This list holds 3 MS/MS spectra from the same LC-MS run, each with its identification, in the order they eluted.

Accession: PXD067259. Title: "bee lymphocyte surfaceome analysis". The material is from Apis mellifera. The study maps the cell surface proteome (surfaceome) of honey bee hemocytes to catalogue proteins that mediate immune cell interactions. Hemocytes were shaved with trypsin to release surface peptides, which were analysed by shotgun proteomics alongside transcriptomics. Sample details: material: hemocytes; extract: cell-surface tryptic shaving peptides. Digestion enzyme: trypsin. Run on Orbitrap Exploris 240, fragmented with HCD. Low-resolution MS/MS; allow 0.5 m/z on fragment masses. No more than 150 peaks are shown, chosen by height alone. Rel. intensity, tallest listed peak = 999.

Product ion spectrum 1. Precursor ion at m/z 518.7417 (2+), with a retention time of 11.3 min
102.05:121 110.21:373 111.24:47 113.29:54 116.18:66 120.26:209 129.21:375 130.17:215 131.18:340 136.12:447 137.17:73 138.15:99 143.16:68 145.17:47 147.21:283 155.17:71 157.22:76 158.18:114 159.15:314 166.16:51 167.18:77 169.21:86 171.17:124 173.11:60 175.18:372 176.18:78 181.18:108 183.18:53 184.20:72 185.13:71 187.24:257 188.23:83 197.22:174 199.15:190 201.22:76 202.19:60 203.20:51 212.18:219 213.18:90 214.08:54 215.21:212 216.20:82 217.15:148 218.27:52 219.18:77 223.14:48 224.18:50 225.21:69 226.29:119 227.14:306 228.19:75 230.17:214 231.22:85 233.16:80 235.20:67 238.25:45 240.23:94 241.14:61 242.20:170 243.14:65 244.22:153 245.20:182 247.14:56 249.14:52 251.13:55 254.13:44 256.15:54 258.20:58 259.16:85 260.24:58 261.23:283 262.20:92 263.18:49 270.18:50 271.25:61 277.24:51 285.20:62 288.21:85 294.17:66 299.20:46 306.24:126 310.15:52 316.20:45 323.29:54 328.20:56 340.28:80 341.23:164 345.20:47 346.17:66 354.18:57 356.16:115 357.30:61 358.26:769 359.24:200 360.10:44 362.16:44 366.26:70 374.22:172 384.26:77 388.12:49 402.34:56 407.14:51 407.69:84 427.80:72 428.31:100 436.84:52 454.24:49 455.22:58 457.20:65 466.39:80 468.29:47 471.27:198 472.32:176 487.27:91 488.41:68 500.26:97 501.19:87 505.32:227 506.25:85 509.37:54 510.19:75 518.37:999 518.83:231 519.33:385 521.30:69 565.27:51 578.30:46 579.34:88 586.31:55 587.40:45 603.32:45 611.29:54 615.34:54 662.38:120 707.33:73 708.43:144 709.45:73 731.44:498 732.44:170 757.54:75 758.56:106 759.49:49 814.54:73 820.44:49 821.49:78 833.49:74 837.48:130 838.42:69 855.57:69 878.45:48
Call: SAM(+15.99)PEFPNK (confidence 99%)
Error: -0.7 ppm; Explained intensity: 25%; Protein match: Cytochrome c oxidase subunit 4 (412396, A0A7M7LQ69)
Peaks accounted for: 358.26 [y3] | 731.44 [y6] | 129.21 [y1-H2O] | 131.18 [a2] | 159.15 [b2] | 261.23 [y2] | 147.21 [y1] | 505.32 [y4] | 120.26 [Imm-F] | 359.24 [y3 13C] | 732.44 [y6 13C] | 341.23 [y3-NH3] | 244.22 [y2-NH3] | 306.24 [b3] | 506.25 [y4 13C] | 288.21 [b3-H2O] | 340.28 [y3-H2O] | 878.45 [y7]

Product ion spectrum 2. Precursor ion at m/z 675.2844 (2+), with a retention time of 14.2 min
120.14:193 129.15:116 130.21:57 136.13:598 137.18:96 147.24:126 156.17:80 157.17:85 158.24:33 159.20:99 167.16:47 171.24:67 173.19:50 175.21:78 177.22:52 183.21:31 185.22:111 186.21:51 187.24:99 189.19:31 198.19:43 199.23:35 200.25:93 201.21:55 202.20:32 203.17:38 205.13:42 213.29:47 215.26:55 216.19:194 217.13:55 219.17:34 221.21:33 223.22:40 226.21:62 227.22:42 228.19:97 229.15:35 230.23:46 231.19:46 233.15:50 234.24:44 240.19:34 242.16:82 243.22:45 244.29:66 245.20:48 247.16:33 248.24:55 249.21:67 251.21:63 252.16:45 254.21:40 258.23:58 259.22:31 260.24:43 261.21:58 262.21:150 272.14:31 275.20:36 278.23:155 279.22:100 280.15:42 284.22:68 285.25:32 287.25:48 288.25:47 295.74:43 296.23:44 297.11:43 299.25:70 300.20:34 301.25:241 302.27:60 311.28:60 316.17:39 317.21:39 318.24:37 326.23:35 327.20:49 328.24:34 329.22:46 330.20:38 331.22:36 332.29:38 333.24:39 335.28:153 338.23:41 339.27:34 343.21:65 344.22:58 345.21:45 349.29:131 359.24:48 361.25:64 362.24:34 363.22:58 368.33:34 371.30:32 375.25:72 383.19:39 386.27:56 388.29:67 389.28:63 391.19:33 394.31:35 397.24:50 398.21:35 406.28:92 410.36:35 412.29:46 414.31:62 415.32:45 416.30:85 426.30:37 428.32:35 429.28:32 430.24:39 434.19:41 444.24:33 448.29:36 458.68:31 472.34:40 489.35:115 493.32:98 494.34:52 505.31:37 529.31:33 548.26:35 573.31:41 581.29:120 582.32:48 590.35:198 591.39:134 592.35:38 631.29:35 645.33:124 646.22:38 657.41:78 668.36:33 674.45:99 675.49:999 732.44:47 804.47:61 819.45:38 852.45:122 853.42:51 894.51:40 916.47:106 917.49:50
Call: TGGFAPSSPGM(+15.99)GMH (confidence 85%)
Error: +0.2 ppm; Explained intensity: 14%; Protein match: Transmembrane emp24 domain-containing protein eca (LOC412554, A0A7M7R5U1)
Peaks accounted for: 216.19 [b3] | 120.14 [Imm-F] | 335.28 [a4] | 645.33 [y6] | 916.47 [y9] | 159.20 [b2] | 406.28 [a5] | 416.30 [b5-H2O] | 156.17 [y1] | 363.22 [b4] | 917.49 [y9 13C] | 287.25 [y2] | 732.44 [y7] | 198.19 [b3-H2O] | 434.19 [b5] | 646.22 [y6 13C] | 819.45 [y8] | 548.26 [y5]

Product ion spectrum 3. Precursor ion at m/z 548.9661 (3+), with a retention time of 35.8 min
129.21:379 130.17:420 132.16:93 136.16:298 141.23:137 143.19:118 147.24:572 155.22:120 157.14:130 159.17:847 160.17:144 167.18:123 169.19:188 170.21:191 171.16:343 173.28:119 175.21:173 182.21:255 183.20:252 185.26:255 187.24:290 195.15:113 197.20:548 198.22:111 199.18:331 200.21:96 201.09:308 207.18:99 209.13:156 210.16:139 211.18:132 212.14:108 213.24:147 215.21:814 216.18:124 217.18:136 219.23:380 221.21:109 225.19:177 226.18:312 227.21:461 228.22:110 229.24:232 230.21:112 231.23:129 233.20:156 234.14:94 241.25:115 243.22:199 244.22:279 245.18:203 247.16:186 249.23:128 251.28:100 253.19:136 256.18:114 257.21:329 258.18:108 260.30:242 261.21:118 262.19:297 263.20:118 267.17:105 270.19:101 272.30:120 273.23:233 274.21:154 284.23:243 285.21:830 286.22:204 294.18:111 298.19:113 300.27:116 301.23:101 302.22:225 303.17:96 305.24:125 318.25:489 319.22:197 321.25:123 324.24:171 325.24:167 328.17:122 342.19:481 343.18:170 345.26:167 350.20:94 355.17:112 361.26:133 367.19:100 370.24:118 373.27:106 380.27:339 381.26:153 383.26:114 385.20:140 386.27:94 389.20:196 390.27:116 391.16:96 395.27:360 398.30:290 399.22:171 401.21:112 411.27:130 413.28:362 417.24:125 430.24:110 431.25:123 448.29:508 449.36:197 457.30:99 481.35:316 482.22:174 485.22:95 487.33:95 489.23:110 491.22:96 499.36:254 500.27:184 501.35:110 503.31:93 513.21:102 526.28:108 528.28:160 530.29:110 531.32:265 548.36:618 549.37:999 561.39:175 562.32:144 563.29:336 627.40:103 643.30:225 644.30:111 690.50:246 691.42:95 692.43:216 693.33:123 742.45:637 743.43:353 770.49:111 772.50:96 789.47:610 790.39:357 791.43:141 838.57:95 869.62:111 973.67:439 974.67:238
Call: ELWDKPSVEISTLK (confidence 99%)
Error: -0.3 ppm; Explained intensity: 20%; Protein match: Protein canopy homolog 3 (LOC113219230, A0A7M7SRN3)
Peaks accounted for: 159.17 [Imm-W] | 215.21 [a2] | 789.47 [y7] | 147.24 [y1] | 448.29 [y4] | 973.67 [y9] | 129.21 [y1-H2O] | 395.27 [y7(2+)] | 790.39 [y7 13C] | 690.50 [y6] | 260.30 [y2] | 974.67 [y9 13C] | 243.22 [b2] | 449.36 [y4 13C] | 561.39 [y5] | 361.26 [y3] | 487.33 [y9(2+)] | 691.42 [y6 13C]